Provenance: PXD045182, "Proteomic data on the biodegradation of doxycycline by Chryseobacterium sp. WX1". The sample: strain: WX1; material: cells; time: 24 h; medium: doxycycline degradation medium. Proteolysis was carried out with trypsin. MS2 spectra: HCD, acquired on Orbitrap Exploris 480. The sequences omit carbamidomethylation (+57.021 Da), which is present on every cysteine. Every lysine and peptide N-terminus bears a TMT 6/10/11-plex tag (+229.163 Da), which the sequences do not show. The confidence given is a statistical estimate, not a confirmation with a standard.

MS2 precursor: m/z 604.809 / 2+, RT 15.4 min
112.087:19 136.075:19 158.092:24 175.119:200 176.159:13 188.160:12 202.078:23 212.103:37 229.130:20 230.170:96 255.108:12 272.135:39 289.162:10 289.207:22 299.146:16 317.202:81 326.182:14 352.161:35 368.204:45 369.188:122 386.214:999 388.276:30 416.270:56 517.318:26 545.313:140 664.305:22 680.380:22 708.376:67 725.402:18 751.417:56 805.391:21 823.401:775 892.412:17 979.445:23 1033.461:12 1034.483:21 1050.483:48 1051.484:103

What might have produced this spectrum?
- SVEYDPNR, 99%

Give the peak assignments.
y3+ 386.214; b5+ 823.401; y1+ 175.119; b3+ 545.313; y3-NH3+ 369.188; tag ion 230.170; b1+ 317.202; b4+ 708.376; b2+ 416.270; y3-H2O+ 368.204; y2-NH3+ 272.135; internal PN 212.103; a2+ 388.276; a3+ 517.318; y1-NH3+ 158.092; a4+ 680.380; a1+ 289.207; y5+ 664.305; b5-H2O+ 805.391; immonium R-NH3 112.087; immonium Y 136.075; y7+ 892.412; y2+ 289.162